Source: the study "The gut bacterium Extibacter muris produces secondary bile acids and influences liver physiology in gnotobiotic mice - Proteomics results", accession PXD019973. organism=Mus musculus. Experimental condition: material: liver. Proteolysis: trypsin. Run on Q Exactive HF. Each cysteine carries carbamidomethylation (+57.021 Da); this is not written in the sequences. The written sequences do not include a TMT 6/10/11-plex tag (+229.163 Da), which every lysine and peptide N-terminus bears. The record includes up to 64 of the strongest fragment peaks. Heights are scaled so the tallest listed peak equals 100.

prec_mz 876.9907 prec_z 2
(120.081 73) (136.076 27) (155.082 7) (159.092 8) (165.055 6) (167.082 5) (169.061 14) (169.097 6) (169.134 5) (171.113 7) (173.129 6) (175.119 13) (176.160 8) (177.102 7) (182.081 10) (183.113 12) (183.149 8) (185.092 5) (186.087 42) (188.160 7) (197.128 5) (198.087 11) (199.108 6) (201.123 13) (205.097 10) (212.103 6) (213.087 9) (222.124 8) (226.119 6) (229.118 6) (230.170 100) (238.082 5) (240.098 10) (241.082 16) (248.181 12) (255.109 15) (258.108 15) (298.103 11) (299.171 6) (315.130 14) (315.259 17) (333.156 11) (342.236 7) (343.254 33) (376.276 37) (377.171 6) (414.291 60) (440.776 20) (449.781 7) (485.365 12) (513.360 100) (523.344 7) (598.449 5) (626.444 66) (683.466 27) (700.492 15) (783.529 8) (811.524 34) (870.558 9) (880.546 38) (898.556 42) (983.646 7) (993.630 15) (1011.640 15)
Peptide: IAVIGQSLFGQEVY
Match probability: 99%
Other contenders: -
Mods: only the fixed ones
Calculated monoisotopic mass: 1751.9661 Da
Precursor error: +0.4 ppm
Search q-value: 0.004
Source protein: Cytosolic 10-formyltetrahydrofolate dehydrogenase (Aldh1l1, Q8R0Y6)
Location: 3-16
Marked peaks: [(182.08, "y1"), (343.25, "b1"), (414.29, "b2"), (513.36, "b3"), (626.44, "b4"), (683.47, "b5"), (811.52, "b6"), (898.56, "b7"), (1011.64, "b8"), (880.55, "b7-H2O"), (993.63, "b8-H2O"), (315.26, "a1"), (485.37, "a3"), (598.45, "a4"), (783.53, "a6"), (870.56, "a7"), (983.65, "a8"), (171.11, "internal-AV"), (173.13, "internal-SL-CO"), (177.10, "internal-FG-CO"), (183.11, "internal-SL-H2O"), (186.09, "internal-GQ"), (201.12, "internal-SL"), (205.10, "internal-FG"), (229.12, "internal-EV"), (240.10, "internal-QE-H2O"), (258.11, "internal-QE"), (299.17, "internal-IGQ"), (315.13, "internal-GQE"), (333.16, "internal-FGQ"), (120.08, "imm F"), (136.08, "imm Y"), (230.17, "whole tag")]